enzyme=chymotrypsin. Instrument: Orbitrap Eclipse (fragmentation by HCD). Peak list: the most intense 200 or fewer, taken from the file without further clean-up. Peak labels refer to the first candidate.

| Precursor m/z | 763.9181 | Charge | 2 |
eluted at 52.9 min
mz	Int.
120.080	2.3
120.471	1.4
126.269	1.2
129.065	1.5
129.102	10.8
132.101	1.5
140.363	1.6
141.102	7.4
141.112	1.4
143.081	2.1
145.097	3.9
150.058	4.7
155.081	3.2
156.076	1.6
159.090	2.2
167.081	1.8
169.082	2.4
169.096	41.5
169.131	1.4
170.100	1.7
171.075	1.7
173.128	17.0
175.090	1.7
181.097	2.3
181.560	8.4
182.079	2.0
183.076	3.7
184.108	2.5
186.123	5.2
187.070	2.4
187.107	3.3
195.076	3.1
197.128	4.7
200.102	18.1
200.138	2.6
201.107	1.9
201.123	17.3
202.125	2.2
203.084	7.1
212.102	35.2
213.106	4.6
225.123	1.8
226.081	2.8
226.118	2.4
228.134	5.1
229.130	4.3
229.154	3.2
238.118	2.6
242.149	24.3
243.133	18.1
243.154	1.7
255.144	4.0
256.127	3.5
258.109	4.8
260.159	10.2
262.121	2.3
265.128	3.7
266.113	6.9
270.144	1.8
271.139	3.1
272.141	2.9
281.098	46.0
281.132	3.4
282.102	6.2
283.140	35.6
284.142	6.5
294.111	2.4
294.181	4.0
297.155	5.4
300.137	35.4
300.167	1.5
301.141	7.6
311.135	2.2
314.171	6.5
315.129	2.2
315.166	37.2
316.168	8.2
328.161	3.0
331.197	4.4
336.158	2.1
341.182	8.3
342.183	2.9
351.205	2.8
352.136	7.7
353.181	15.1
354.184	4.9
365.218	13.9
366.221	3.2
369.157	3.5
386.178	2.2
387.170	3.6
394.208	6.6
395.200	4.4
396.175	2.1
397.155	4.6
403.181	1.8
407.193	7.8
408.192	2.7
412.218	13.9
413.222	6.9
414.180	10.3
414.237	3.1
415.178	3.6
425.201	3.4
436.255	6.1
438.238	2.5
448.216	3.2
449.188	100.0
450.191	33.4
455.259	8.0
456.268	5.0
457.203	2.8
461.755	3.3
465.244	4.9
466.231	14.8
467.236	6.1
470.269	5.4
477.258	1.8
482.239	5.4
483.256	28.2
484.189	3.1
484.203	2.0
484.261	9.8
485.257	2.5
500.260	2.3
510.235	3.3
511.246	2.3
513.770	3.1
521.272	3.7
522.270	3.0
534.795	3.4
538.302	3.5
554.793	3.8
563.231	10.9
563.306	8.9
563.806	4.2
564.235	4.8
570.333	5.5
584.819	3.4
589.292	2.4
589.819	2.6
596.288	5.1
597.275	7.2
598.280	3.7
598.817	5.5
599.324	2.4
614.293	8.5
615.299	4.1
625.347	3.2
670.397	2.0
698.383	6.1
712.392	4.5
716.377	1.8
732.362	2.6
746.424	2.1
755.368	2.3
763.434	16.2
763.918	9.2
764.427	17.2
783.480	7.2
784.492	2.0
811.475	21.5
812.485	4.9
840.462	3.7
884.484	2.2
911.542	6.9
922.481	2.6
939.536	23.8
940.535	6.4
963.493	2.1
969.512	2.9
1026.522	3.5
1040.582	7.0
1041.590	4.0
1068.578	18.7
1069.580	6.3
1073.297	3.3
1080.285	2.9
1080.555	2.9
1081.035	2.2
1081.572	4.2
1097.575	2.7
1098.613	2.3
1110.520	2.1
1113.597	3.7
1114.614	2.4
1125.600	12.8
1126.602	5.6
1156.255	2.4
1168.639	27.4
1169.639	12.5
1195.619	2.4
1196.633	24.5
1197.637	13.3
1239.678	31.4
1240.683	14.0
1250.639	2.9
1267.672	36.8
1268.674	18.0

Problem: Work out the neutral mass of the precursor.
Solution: Result 1525.822 Da; calc: (m/z − 1.00728) × 2.

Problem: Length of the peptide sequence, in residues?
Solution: Residue count: 14.

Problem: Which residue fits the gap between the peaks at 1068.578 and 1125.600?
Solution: Gap of 57.022 observed, consistent with residue mass 57.021 for glycine (G).

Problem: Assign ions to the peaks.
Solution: y1 (132.101), b2-H2O (169.096), b2-H2O M+1 (170.100), b2 (187.107), int GAA (200.102), int GAA M+1 (201.107), y2-H2O (242.149), y2-NH3 (243.133), y2-H2O M+1 (243.154), int EGA (258.109), y2 (260.159), int AAQ (271.139), b3-H2O (297.155), y3-NH3 (314.171), int QEG (315.129), b3 (315.166), b3 M+1 (316.168), int GAAQ (328.161), y3 (331.197), b4 (414.237), b8-NH3^2 (461.755), b8^2 (470.269), b9^2 (534.795), b10-NH3^2 (554.793), b10^2 (563.306), b10^2 M+1 (563.806), b5 (570.333), b11-H2O^2 (589.819), b11^2 (598.817), b11^2 M+1 (599.324), prec^2 (763.918), a7 (783.480), b7 (811.475), b7 M+1 (812.485), a8 (911.542), b8 (939.536), b8 M+1 (940.535), a9 (1040.582), a9 M+1 (1041.590), b9 (1068.578), b9 M+1 (1069.580), y10 (1113.597), b10 (1125.600), b10 M+1 (1126.602), a11 (1168.639), a11 M+1 (1169.639), b11 (1196.633), b11 M+1 (1197.637), a12 (1239.678), a12 M+1 (1240.683), b12-NH3 (1250.639), b12 (1267.672), b12 M+1 (1268.674)

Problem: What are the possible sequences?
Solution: VSQVRQLQEGAAQL
How sure: confident

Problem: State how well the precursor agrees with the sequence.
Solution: Against the calculated m/z of 763.9179, the error is +0.3 ppm.

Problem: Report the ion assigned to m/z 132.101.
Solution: Peak at m/z 132.101, assigned y1: the last residue (L), charge 1+.

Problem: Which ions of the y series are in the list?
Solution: y1, y2, y3 and y10.

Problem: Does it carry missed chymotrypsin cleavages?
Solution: 1 found, after L7.